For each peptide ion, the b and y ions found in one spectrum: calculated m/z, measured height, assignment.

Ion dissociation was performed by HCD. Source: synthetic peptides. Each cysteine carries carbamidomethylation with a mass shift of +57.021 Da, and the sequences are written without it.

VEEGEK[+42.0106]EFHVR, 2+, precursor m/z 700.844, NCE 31
175.12 Th / 31 "y1"; 229.12 Th / 63 "b2"; 274.19 Th / 34 "y2"; 358.16 Th / 8 "b3"; 411.25 Th / 43 "y3"; 429.24 Th / 13 "y6++"; 493.76 Th / 3 "y7++"; 522.27 Th / 30 "y8++"; 544.22 Th / 3 "b5"; 558.31 Th / 59 "y4";
586.79 Th / 35 "y9++"; 651.31 Th / 19 "y10++"; 687.36 Th / 58 "y5"; 714.33 Th / 3 "b6"; 857.46 Th / 55 "y6"; 986.51 Th / 21 "y7"; 1043.53 Th / 97 "y8"; 1127.50 Th / 5 "b9"; 1172.57 Th / 100 "y9"; 1226.57 Th / 3 "b10";
1301.61 Th / 16 "y10"

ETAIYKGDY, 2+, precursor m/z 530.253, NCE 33
182.08 Th / 29 "y1"; 231.10 Th / 8 "b2"; 297.11 Th / 3 "y2"; 302.13 Th / 6 "b3"; 379.69 Th / 3 "y6++"; 415.22 Th / 1 "b4"; 482.22 Th / 52 "y4"; 645.29 Th / 100 "y5"; 758.37 Th / 22 "y6"; 829.41 Th / 21 "y7";
878.43 Th / 2 "b8"; 930.46 Th / 2 "y8"

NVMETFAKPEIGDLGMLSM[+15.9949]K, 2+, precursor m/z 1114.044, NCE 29
214.12 Th / 27 "b2"; 294.15 Th / 17 "y2"; 345.16 Th / 17 "b3"; 381.18 Th / 20 "y3"; 474.20 Th / 13 "b4"; 575.25 Th / 20 "b5"; 682.33 Th / 13 "y6"; 722.32 Th / 23 "b6"; 793.35 Th / 33 "b7"; 795.41 Th / 30 "y7";
801.90 Th / 13 "b15++"; 877.45 Th / 17 "y16++"; 910.44 Th / 10 "y8"; 921.45 Th / 13 "b8"; 1007.49 Th / 13 "y18++"; 1306.64 Th / 100 "y12"; 1432.68 Th / 10 "b13"; 1434.73 Th / 20 "y13"; 1505.77 Th / 17 "y14"; 1846.91 Th / 10 "b17";
1882.93 Th / 10 "y17"

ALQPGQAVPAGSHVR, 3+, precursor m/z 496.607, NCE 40
175.12 Th / 18 "y1"; 185.13 Th / 24 "b2"; 206.13 Th / 2 "y3++"; 274.19 Th / 6 "y2"; 278.15 Th / 3 "y5++"; 313.19 Th / 9 "b3"; 313.67 Th / 3 "y6++"; 362.20 Th / 36 "y7++"; 411.25 Th / 4 "y3"; 467.26 Th / 1 "b5";
498.28 Th / 3 "y4"; 555.30 Th / 17 "y5"; 595.32 Th / 2 "b6"; 626.34 Th / 17 "y6"; 666.36 Th / 2 "b7"; 723.39 Th / 100 "y7"; 822.46 Th / 8 "y8"; 893.50 Th / 7 "y9"; 1078.58 Th / 5 "y11"

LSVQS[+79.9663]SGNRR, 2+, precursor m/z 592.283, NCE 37
175.12 Th / 100 "y1"; 201.12 Th / 83 "b2"; 295.16 Th / 29 "y5++"; 331.22 Th / 10 "y2"; 589.32 Th / 27 "y5"

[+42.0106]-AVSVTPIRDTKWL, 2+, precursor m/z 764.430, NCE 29
213.12 Th / 36 "b2"; 300.16 Th / 42 "b3"; 318.18 Th / 55 "y2"; 399.22 Th / 27 "b4"; 446.28 Th / 6 "y3"; 500.27 Th / 44 "b5"; 514.80 Th / 18 "y8++"; 547.32 Th / 13 "y4"; 565.32 Th / 25 "y9++"; 614.86 Th / 10 "y10++";
658.37 Th / 37 "y11++"; 698.88 Th / 72 "b12++"; 707.91 Th / 27 "y12++"; 818.45 Th / 6 "y6"; 981.54 Th / 29 "b9"; 1028.59 Th / 100 "y8"; 1082.58 Th / 15 "b10"; 1129.64 Th / 87 "y9"; 1210.68 Th / 84 "b11"; 1228.70 Th / 17 "y10";
1315.74 Th / 23 "y11"

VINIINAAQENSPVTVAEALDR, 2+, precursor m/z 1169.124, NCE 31
175.12 Th / 21 "y1"; 213.16 Th / 17 "b2"; 290.15 Th / 11 "y2"; 327.20 Th / 100 "b3"; 403.23 Th / 11 "y3"; 440.29 Th / 60 "b4"; 474.27 Th / 25 "y4"; 553.37 Th / 9 "b5"; 603.31 Th / 13 "y5"; 667.41 Th / 5 "b6";
674.35 Th / 47 "y6"; 738.45 Th / 18 "b7"; 773.42 Th / 12 "y7"; 809.49 Th / 8 "b8"; 874.46 Th / 20 "y8"; 937.55 Th / 2 "b9"; 973.53 Th / 2 "y9"; 1066.59 Th / 4 "b10"; 1070.58 Th / 41 "y10"; 1157.62 Th / 19 "y11";
1267.66 Th / 3 "b12"; 1271.66 Th / 26 "y12"; 1400.70 Th / 25 "y13"; 1528.76 Th / 23 "y14"; 1599.80 Th / 28 "y15"; 1670.83 Th / 15 "y16"; 1784.88 Th / 26 "y17"; 1897.96 Th / 8 "y18"

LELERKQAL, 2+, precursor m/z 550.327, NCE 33
132.10 Th / 18 "y1"; 203.14 Th / 13 "y2"; 243.13 Th / 67 "b2"; 429.26 Th / 33 "y7++"; 449.26 Th / 30 "b7++"; 484.78 Th / 25 "b8++"; 493.79 Th / 55 "y8++"; 615.39 Th / 17 "y5"; 744.44 Th / 31 "y6"; 769.46 Th / 23 "b6";
857.52 Th / 100 "y7"; 897.52 Th / 9 "b7"; 968.55 Th / 9 "b8"; 986.56 Th / 40 "y8"

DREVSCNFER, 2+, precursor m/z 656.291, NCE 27
175.12 Th / 14 "y1"; 272.14 Th / 3 "b2"; 401.18 Th / 2 "b3"; 500.25 Th / 2 "b4"; 504.71 Th / 1 "b8++"; 565.27 Th / 1 "y4"; 587.28 Th / 1 "b5"; 598.78 Th / 100 "y9++"; 725.30 Th / 2 "y5"; 747.31 Th / 1 "b6";
812.34 Th / 7 "y6"; 861.35 Th / 3 "b7"; 911.40 Th / 4 "y7"; 1008.42 Th / 2 "b8"; 1040.45 Th / 5 "y8"; 1137.46 Th / 8 "b9"

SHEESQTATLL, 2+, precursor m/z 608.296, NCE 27
132.10 Th / 13 "y1"; 225.10 Th / 8 "b2"; 245.19 Th / 56 "y2"; 346.23 Th / 8 "y3"; 349.64 Th / 1 "b6++"; 354.14 Th / 4 "b3"; 400.16 Th / 17 "b7++"; 417.27 Th / 3 "y4"; 435.68 Th / 15 "b8++"; 483.18 Th / 8 "b4";
486.21 Th / 49 "b9++"; 542.75 Th / 6 "b10++"; 570.22 Th / 4 "b5"; 698.27 Th / 27 "b6"; 799.32 Th / 21 "b7"; 870.36 Th / 45 "b8"; 971.41 Th / 100 "b9"; 1084.49 Th / 14 "b10"

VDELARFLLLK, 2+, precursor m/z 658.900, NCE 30
147.11 Th / 50 "y1"; 215.10 Th / 14 "b2"; 260.20 Th / 44 "y2"; 344.15 Th / 11 "b3"; 373.28 Th / 8 "y3"; 416.22 Th / 3 "b7++"; 472.76 Th / 8 "b8++"; 487.33 Th / 11 "y8++"; 529.31 Th / 6 "b9++"; 551.85 Th / 69 "y9++";
609.37 Th / 17 "y10++"; 684.37 Th / 8 "b6"; 789.53 Th / 6 "y6"; 831.44 Th / 11 "b7"; 860.57 Th / 14 "y7"; 944.52 Th / 42 "b8"; 973.66 Th / 6 "y8"; 1057.60 Th / 100 "b9"; 1102.70 Th / 8 "y9"; 1170.69 Th / 61 "b10";
1217.73 Th / 8 "y10"

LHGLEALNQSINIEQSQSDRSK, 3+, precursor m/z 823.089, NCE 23
251.15 Th / 38 "b2"; 867.42 Th / 8 "y15++"; 959.48 Th / 15 "y17++"; 1024.01 Th / 15 "y18++"; 1109.06 Th / 100 "y20++"

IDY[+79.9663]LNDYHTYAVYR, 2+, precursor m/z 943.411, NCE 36
175.12 Th / 36 "y1"; 229.12 Th / 37 "b2"; 338.18 Th / 28 "y2"; 437.25 Th / 17 "y3"; 455.23 Th / 4 "y7++"; 472.15 Th / 100 "b3"; 508.29 Th / 29 "y4"; 585.23 Th / 6 "b4"; 671.35 Th / 38 "y5"; 772.40 Th / 65 "y6";
814.30 Th / 5 "b6"; 909.46 Th / 67 "y7"; 1072.52 Th / 48 "y8"; 1187.55 Th / 31 "y9"; 1301.59 Th / 40 "y10"; 1414.68 Th / 13 "y11"

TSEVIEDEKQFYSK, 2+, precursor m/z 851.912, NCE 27
147.11 Th / 15 "y1"; 189.09 Th / 15 "b2"; 234.14 Th / 46 "y2"; 318.13 Th / 85 "b3"; 397.21 Th / 31 "y3"; 417.20 Th / 92 "b4"; 530.28 Th / 23 "b5"; 544.28 Th / 23 "y4"; 643.82 Th / 38 "y10++"; 672.34 Th / 23 "y5";
693.35 Th / 46 "y11++"; 757.87 Th / 46 "y12++"; 774.35 Th / 8 "b7"; 800.43 Th / 23 "y6"; 801.39 Th / 23 "y13++"; 929.47 Th / 31 "y7"; 1044.50 Th / 46 "y8"; 1159.55 Th / 15 "b10"; 1173.54 Th / 100 "y9"; 1286.63 Th / 85 "y10";
1306.62 Th / 15 "b11"; 1385.69 Th / 15 "y11"; 1469.68 Th / 15 "b12"